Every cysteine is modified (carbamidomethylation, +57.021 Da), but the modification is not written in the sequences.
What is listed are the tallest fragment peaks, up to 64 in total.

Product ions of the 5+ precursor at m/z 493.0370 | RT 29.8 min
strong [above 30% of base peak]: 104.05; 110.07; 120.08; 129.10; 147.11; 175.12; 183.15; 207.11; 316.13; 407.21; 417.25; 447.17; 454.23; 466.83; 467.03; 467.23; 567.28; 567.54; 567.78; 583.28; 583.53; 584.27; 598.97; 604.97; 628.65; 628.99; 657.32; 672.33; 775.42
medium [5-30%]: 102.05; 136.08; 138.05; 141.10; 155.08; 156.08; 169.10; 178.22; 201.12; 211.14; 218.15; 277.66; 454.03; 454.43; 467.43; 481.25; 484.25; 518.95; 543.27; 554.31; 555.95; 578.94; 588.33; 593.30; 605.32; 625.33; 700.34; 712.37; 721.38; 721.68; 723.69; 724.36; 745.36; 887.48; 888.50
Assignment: M(+15.99)PAMMAEELKKEQDTSAHLER
Probability: 0.70
Other contenders: MPAM(+15.99)MAEELKKEQDTSAHLER (prob. 0.20); MPAMM(+15.99)AEELKKEQDTSAHLER (prob. 0.05)
The doubt is over which residue is modified.
Ions assigned (best match): 102.05 -> E immonium; 104.05 -> M immonium; 110.07 -> H immonium; 175.12 -> y1; 277.66 -> y4^2; 316.13 -> b3; 407.21 -> y7^2; 417.25 -> y3; 447.17 -> b4; 481.25 -> y12^3; 518.95 -> y13^3; 554.31 -> y4; 584.27 -> y10-H2O^2; 604.97 -> y15^3; 605.32 -> y15^3+i; 625.33 -> y5; 628.65 -> y16^3; 628.99 -> y16^3+i; 657.32 -> y11^2; 672.33 -> y17^3; 712.37 -> y6; 721.38 -> y12^2

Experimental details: Synthetic tryptic peptide pools, 1 h LC gradient, Orbitrap Fusion Lumos, DDA with HCD, ion trap CID, ETD fragmentation methods. MS/MS fragmentation: HCD. Sample: chemically synthesised peptides.